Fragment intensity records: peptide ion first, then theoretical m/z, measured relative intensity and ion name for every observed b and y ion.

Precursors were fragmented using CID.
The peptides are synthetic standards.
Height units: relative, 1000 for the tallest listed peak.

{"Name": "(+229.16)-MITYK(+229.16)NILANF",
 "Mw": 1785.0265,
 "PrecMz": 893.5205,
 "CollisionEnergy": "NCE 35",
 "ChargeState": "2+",
 "mz": [361.211,474.295,548.335,575.342,605.357,606.353,661.899,718.441,738.406,753.960,810.981,1048.635,1095.664,1209.707,1211.699,1312.746,1322.791,1425.830,1435.875,1506.912],
 "intensity": [60,60,50,40,220,90,380,780,30,650,1000,50,40,40,40,80,40,50,20,10],
 "annotation": ["b(1)","b(2)","b(5)++","b(3)","b(6)++","y(8)++","b(7)++","b(8)++","b(4)","b(9)++","b(10)++","y(7)","b(5)","b(6)","y(8)","y(9)","b(7)","y(10)","b(8)","b(9)"]}

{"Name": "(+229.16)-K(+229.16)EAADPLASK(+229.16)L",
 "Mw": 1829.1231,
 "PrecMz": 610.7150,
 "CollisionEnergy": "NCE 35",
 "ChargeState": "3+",
 "mz": [380.760,394.258,486.800,535.816,576.392,592.358,627.877,647.429,760.513,857.566,858.545,972.593,973.572],
 "intensity": [17,17,741,69,121,69,69,155,34,1000,569,34,103],
 "annotation": ["y(5)++","b(3)++","y(7)++","b(6)++","y(3)","b(7)++","b(8)++","y(4)","y(5)","y(6)","b(4)","y(7)","b(5)"]}

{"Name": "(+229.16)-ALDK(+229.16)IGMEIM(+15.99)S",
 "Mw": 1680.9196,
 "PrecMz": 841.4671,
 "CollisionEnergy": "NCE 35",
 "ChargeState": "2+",
 "mz": [301.207,414.291,500.334,529.318,594.365,658.886,715.428,788.946,796.358,886.576,999.660,1056.682,1153.616,1187.722,1268.643,1316.765,1381.727,1429.849],
 "intensity": [43,43,109,565,130,609,1000,478,43,65,109,22,304,65,43,65,22,43],
 "annotation": ["b(1)","b(2)","b(5)++","b(3)","b(7)++","b(8)++","b(9)++","b(10)++","y(7)","b(4)","b(5)","b(6)","y(8)","b(7)","y(9)","b(8)","y(10)","b(9)"]}

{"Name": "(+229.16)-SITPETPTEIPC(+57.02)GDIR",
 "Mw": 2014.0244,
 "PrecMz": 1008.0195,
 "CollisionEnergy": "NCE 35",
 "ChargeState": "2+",
 "mz": [288.203,317.202,403.230,430.286,460.251,530.758,531.334,620.282,628.387,717.335,742.856,757.429,793.380,830.419,858.477,955.530,959.461,1056.578,1060.509,1157.562,1185.620,1258.610,1298.704,1387.652,1395.757,1484.705,1555.787,1585.753,1612.809,1698.837,1727.836,1840.920],
 "intensity": [140,120,10,260,20,30,480,20,10,490,20,310,10,380,300,10,40,40,30,530,400,310,640,50,10,1000,10,280,10,90,640,50],
 "annotation": ["y(2)","b(1)","y(3)","b(2)","y(4)","y(9)++","b(3)","y(5)","b(4)","y(6)","y(13)++","b(5)","y(14)++","y(7)","b(6)","b(7)","y(8)","b(8)","y(9)","y(10)","b(9)","y(11)","b(10)","y(12)","b(11)","y(13)","b(12)","y(14)","b(13)","y(15)","b(14)","b(15)"]}

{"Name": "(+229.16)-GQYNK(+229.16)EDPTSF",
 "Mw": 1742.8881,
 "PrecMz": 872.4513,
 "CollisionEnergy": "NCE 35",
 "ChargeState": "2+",
 "mz": [415.250,451.219,525.311,589.832,647.346,692.357,746.396,789.912,1178.657,1293.684],
 "intensity": [10,20,10,60,1000,10,40,30,10,70],
 "annotation": ["b(2)","y(4)","b(5)++","b(6)++","b(7)++","b(4)","b(9)++","b(10)++","b(6)","b(7)"]}

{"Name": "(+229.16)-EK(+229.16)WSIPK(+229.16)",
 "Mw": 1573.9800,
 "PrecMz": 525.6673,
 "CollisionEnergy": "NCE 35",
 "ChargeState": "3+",
 "mz": [237.168,359.213,376.276,451.779,473.328,495.295,551.837,586.413,600.363,608.895,673.445,716.471,859.524,989.582,1102.666],
 "intensity": [32,118,86,215,1000,882,871,75,11,151,333,11,43,32,75],
 "annotation": ["y(2)++","b(1)","y(1)","b(3)++","y(2)","b(4)++","b(5)++","y(3)","b(6)++","y(6)++","y(4)","b(2)","y(5)","b(4)","b(5)"]}

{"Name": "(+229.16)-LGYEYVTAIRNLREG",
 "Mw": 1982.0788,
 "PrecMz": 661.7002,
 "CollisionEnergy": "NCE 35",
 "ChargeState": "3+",
 "mz": [343.254,361.183,372.709,400.276,429.251,464.770,474.267,515.294,563.339,564.828,588.310,646.359,692.382,698.395,710.881,744.411,755.417,792.412,811.959,820.923,855.445,857.495,928.532,954.513,1029.580,1055.561,1126.598],
 "intensity": [140,53,35,123,53,53,105,70,246,105,386,930,930,193,88,18,193,158,175,1000,772,88,53,228,18,70,70],
 "annotation": ["b(1)","y(3)","y(6)++","b(2)","y(7)++","y(8)++","y(4)","y(9)++","b(3)","y(10)++","y(5)","y(11)++","b(4)","b(10)++","y(12)++","y(6)","b(11)++","y(13)++","b(12)++","y(14)++","b(5)","y(7)","y(8)","b(6)","y(9)","b(7)","b(8)"]}

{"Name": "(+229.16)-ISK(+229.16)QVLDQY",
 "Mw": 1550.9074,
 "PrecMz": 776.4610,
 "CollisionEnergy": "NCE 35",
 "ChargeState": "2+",
 "mz": [343.254,458.305,507.839,564.381,621.895,685.924,915.603,1014.671,1127.755,1209.668,1242.782],
 "intensity": [20,40,90,80,1000,270,20,30,10,30,20],
 "annotation": ["b(1)","b(4)++","b(5)++","b(6)++","b(7)++","b(8)++","b(4)","b(5)","b(6)","y(8)","b(7)"]}

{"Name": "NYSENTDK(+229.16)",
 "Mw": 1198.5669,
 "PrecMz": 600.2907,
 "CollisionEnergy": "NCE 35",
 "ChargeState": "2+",
 "mz": [278.114,353.700,365.146,376.276,418.222,461.738,491.303,494.188,543.269,608.231,706.393,709.279,824.306,835.436,922.468],
 "intensity": [420,10,100,370,20,100,540,150,200,40,520,160,150,310,1000],
 "annotation": ["b(2)","y(4)++","b(3)","y(1)","y(5)++","y(6)++","y(2)","b(4)","y(7)++","b(5)","y(4)","b(6)","b(7)","y(5)","y(6)"]}

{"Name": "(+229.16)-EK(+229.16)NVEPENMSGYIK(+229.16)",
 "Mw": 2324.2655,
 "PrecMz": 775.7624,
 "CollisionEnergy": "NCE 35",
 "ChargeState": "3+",
 "mz": [358.739,359.213,376.276,415.760,464.262,465.295,489.360,521.284,529.816,578.342,634.331,642.864,652.423,699.885,709.445,716.471,748.387,765.405,796.477,808.921,830.514,837.432,918.964,927.517,929.582,975.506,984.037,1041.560,1058.625,1170.603,1267.655,1284.720,1396.698,1398.763],
 "intensity": [20,60,320,160,30,270,340,30,970,80,230,470,180,1000,480,40,40,280,670,320,60,320,400,160,130,270,110,220,580,30,410,30,60,20],
 "annotation": ["b(2)++","b(1)","y(1)","b(3)++","y(6)++","b(4)++","y(2)","y(7)++","b(5)++","b(6)++","y(9)++","b(7)++","y(3)","b(8)++","y(4)","b(2)","y(11)++","b(9)++","y(5)","b(10)++","b(3)","b(11)++","b(12)++","y(6)","b(4)","b(13)++","y(13)++","y(7)","b(5)","y(8)","y(9)","b(7)","y(10)","b(8)"]}

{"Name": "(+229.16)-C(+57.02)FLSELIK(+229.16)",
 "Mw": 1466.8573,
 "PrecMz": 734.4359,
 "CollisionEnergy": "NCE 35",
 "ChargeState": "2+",
 "mz": [376.276,390.201,489.360,537.269,602.444,650.353,737.385,818.518,866.428,931.603,979.512,1078.671,1092.596],
 "intensity": [1000,510,530,500,680,790,50,850,740,490,800,610,670],
 "annotation": ["y(1)","b(1)","y(2)","b(2)","y(3)","b(3)","b(4)","y(5)","b(5)","y(6)","b(6)","y(7)","b(7)"]}

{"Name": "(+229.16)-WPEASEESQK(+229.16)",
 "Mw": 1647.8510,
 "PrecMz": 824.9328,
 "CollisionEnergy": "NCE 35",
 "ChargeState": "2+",
 "mz": [376.276,416.250,504.334,591.366,617.312,642.345,713.382,720.409,800.414,849.452,929.457,936.484,1007.521,1058.499,1136.563,1145.531,1233.616,1273.590],
 "intensity": [100,470,70,180,40,150,50,110,20,60,60,140,210,90,30,50,1000,40],
 "annotation": ["y(1)","b(1)","y(2)","y(3)","y(9)++","b(3)","b(4)","y(4)","b(5)","y(5)","b(6)","y(6)","y(7)","b(7)","y(8)","b(8)","y(9)","b(9)"]}

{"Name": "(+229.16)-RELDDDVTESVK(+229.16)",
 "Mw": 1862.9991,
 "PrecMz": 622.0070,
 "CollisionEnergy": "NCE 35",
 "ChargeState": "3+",
 "mz": [258.161,562.376,691.419,695.338,743.425,744.873,792.466,858.452,891.535,973.479,1006.562,1072.547,1121.589],
 "intensity": [59,1000,441,353,29,177,441,29,559,88,323,118,118],
 "annotation": ["b(2)++","y(3)","y(4)","b(10)++","b(4)","b(11)++","y(5)","b(5)","y(6)","b(6)","y(7)","b(7)","y(8)"]}